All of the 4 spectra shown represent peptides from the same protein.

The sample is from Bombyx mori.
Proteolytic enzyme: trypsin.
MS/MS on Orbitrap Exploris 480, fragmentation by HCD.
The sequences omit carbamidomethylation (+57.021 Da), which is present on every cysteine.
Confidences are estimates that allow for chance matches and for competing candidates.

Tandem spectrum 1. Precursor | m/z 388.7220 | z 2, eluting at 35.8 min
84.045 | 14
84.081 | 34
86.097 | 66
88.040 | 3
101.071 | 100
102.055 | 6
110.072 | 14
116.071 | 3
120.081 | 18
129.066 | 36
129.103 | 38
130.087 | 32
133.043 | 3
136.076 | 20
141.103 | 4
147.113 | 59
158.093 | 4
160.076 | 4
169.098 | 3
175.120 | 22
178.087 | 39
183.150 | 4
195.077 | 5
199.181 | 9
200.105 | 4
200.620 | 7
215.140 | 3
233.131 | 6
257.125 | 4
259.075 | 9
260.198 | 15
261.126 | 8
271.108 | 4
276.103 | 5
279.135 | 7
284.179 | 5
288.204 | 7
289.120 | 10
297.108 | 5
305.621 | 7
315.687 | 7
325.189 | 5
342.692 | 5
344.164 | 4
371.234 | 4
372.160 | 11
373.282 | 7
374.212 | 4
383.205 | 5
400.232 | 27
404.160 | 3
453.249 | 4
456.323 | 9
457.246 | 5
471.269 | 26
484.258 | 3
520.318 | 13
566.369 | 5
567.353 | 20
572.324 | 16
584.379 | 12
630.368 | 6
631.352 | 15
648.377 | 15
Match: GAQM[Oxidation]LIK
Chance of being right: 99%
Other contenders: none close
Ions assigned:
147.113: y1
260.198: y2
373.282: y3
520.318: y4
648.377: y5
129.066: b2
257.125: b3
404.160: b4
129.103: y1-H2O
130.087: y1-NH3
456.323: y4-CH4SO
584.379: y5-CH4SO
631.352: y5-NH3
453.249: b5-CH4SO
101.071: a2
200.105: internal-AQ
233.131: internal-M[Oxidation]L-CO
261.126: internal-M[Oxidation]L
276.103: internal-QM[Oxidation]
374.212: internal-M[Oxidation]LI
84.045: immonium Q-NH3
84.081: immonium K-NH3
86.097: immonium L/I

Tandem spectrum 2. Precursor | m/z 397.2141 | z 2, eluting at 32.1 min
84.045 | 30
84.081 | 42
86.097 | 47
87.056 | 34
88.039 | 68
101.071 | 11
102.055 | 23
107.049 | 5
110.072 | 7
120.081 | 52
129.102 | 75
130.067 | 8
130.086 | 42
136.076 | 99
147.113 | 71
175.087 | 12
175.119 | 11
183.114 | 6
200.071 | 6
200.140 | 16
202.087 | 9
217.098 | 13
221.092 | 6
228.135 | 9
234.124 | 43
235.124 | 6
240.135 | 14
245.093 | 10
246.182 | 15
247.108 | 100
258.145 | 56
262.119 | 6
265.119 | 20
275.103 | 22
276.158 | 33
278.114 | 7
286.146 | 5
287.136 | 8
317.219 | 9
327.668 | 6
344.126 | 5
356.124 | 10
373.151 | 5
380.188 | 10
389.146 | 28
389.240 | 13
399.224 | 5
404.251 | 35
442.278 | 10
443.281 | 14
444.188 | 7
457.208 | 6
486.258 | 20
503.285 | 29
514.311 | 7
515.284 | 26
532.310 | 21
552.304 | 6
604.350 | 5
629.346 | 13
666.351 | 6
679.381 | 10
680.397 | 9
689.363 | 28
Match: NFQSAVK
Chance of being right: 99%
Other contenders: none close
Ions assigned:
147.113: y1
246.182: y2
317.219: y3
404.251: y4
532.310: y5
679.381: y6
262.119: b2
129.102: y1-H2O
130.086: y1-NH3
515.284: y5-NH3
258.145: y5-NH3++
245.093: b2-NH3
373.151: b3-NH3
87.056: a1
234.124: a2
287.136: internal-QSA
84.045: immonium Q-NH3
84.081: immonium K-NH3
101.071: immonium Q
120.081: immonium F

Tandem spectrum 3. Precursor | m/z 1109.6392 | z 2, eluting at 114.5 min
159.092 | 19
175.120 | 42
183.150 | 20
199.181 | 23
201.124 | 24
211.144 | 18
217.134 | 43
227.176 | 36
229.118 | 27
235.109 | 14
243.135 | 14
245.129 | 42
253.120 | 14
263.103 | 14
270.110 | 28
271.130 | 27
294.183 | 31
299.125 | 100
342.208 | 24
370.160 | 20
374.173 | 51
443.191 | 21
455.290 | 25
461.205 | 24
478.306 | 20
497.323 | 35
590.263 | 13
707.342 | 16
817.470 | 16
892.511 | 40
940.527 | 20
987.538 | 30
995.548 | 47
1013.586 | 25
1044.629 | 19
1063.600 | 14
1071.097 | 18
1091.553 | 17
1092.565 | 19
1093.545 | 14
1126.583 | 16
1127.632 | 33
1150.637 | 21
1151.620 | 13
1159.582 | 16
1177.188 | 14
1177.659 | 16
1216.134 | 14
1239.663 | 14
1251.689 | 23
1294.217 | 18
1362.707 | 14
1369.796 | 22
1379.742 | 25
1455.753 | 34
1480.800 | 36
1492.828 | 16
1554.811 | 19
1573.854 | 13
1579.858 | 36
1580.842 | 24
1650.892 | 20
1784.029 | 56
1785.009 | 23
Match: LLVELASLQTSFVTLDEVIK
Chance of being right: 99%
Other contenders: none close
Ions assigned:
817.470: y7
1063.600: y9
1150.637: y10
1251.689: y11
1379.742: y12
1492.828: y13
1579.858: y14
1650.892: y15
227.176: b2
455.290: b4
1362.707: y12-NH3
987.538: y18-H2O++
199.181: a2

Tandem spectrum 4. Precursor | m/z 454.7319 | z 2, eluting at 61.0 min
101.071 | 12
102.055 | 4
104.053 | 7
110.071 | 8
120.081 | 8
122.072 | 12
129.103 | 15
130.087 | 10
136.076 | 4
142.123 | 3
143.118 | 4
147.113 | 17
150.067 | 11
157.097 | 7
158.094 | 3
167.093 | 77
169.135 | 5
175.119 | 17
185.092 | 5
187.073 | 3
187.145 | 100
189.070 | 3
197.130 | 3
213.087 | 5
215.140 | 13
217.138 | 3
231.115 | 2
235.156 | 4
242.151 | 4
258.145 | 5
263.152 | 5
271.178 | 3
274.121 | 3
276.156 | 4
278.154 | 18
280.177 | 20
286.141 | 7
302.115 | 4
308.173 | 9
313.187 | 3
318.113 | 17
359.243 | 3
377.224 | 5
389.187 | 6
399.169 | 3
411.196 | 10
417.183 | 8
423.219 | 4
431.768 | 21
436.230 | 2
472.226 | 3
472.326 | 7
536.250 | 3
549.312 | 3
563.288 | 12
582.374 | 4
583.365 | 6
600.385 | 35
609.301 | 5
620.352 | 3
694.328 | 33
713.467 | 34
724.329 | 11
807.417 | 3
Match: TLMGEVMK
Chance of being right: 99%
Other contenders: none close
Ions assigned:
147.113: y1
278.154: y2
377.224: y3
563.288: y5
694.328: y6
807.417: y7
215.140: b2
129.103: y1-H2O
130.087: y1-NH3
197.130: b2-H2O
187.145: a2
286.141: internal-GEV
318.113: internal-MGE
417.183: internal-MGEV
102.055: immonium E
104.053: immonium M

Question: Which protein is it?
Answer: Vacuolar ATP synthase subunit D (692984, Q2F5J5).

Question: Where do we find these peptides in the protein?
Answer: GAQMLIK (14-20), TLMGEVMK (56-63), NFQSAVK (137-143), LLVELASLQTSFVTLDEVIK (144-163).

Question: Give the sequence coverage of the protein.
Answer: 42 of 247 residues (17%).